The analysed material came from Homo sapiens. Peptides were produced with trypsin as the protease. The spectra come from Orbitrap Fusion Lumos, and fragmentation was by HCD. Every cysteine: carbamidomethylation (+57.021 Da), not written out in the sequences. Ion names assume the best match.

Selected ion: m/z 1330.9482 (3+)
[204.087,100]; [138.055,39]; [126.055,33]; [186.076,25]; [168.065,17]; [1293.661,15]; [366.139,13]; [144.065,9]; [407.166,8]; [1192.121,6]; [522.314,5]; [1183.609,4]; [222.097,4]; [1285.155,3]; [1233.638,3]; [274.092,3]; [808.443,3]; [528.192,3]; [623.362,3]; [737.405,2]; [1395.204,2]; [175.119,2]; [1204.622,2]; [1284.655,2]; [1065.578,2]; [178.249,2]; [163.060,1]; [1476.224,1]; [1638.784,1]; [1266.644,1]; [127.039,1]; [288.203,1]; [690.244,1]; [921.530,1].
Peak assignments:
175.119: y1 +R
288.203: y2 +L
522.314: y4 +PH
623.362: y5 +T
737.405: y6 +N
808.443: y7 +A
921.530: y8 +L
1065.578: y10 +GS
1204.622: b12
138.055: HexNAc fragment oxonium
144.065: HexNAc fragment oxonium
168.065: HexNAc-2H2O oxonium
186.076: HexNAc-H2O oxonium
204.087: HexNAc oxonium
366.139: HexHexNAc oxonium
528.192: Hex2HexNAc oxonium
1192.121: Y0^2
1293.661: Y1^2
1395.204: Y2^2
1476.224: Y3^2
Peptide call: LGLSFNSISAVDNGSLANTPHLR plus an N-glycan near 1607 Da; its composition is open, taking the precursor as the M+1 isotope peak
Probability: 90%
Neutral mass: 3989.823 Da